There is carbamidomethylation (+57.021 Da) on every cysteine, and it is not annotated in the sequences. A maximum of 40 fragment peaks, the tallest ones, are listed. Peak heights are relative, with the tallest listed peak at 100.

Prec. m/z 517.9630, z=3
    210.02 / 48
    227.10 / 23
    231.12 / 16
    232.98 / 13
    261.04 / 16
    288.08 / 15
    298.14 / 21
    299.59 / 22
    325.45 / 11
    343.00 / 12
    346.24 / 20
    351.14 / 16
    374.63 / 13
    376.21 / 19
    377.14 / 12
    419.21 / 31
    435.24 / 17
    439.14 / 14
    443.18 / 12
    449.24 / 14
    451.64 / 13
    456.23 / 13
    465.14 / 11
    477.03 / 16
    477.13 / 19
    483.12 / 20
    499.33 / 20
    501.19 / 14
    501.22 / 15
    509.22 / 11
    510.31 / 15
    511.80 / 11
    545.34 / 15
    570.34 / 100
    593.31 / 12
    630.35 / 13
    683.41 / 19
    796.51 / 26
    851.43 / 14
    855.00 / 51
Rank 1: DSLITPEILPQLGR
Assignment confidence: 0.90
Alternative assignments: none
Modifications: none
Molecular formula: C69H118N18O22
Monoisotopic mass: 1550.8668 Da
Cleavages seen: 4 of 13
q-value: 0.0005
From protein: Protein MNE1 (MNE1, P24720)
Protein's organism: Saccharomyces cerevisiae
Order taken from the database: D1-T5, P6-E7, P10-R14
Peak annotations: 298.14 = b(3)-H2O, 511.80 = y(9)²⁺, 570.34 = y(5), 683.41 = y(6), 796.51 = y(7)

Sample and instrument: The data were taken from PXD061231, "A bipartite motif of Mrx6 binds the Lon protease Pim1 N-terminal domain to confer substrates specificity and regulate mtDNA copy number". Sample from Saccharomyces cerevisiae. Sample conditions: material: mitochondria. The sample was digested using trypsin. For these measurements the instrument was impact II. These are deconvoluted peaks, so an ion of higher charge, the precursor included, can appear at its 1+ m/z.